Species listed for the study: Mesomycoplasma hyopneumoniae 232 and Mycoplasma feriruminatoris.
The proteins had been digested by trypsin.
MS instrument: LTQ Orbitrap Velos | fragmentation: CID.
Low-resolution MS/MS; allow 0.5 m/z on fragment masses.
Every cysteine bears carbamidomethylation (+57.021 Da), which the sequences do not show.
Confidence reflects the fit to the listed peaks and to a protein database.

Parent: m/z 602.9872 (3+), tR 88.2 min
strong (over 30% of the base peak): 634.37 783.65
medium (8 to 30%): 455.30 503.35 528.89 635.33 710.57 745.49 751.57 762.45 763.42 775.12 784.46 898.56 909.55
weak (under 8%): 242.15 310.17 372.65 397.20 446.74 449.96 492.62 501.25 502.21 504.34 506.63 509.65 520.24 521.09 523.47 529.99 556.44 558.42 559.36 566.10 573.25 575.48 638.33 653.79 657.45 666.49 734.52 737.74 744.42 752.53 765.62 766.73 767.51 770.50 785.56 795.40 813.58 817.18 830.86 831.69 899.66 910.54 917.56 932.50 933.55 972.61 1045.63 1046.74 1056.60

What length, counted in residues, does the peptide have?
Its length is 15 residues.

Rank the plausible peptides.
- IKPPDSLFFQMDQIK - 99%

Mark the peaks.
m/z 449.96: b8^2+
m/z 455.30: y7^2+
m/z 503.35: y4
m/z 504.34: y4 isotope
m/z 528.89: y8^2+
m/z 634.37: y5
m/z 635.33: y5 isotope
m/z 638.33: b6
m/z 710.57: b12^2+
m/z 744.42: y6-18
m/z 745.49: y6-17
m/z 751.57: b7
m/z 752.53: b7 isotope
m/z 762.45: y6
m/z 763.42: y6 isotope
m/z 783.65: y13^2+
m/z 898.56: b8
m/z 899.66: b8 isotope
m/z 909.55: y7
m/z 910.54: y7 isotope
m/z 1045.63: b9
m/z 1046.74: b9 isotope
m/z 1056.60: y8

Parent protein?
5'-3' exonuclease (polA, Q5ZZV9, Mesomycoplasma hyopneumoniae), residues 81 to 95.

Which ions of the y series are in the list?
y4, y5, y6, y7, y8 and y13.

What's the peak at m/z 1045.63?
The ion observed at m/z 1045.63 is b9. It represents the first 9 residues (IKPPDSLFF), charge 1+.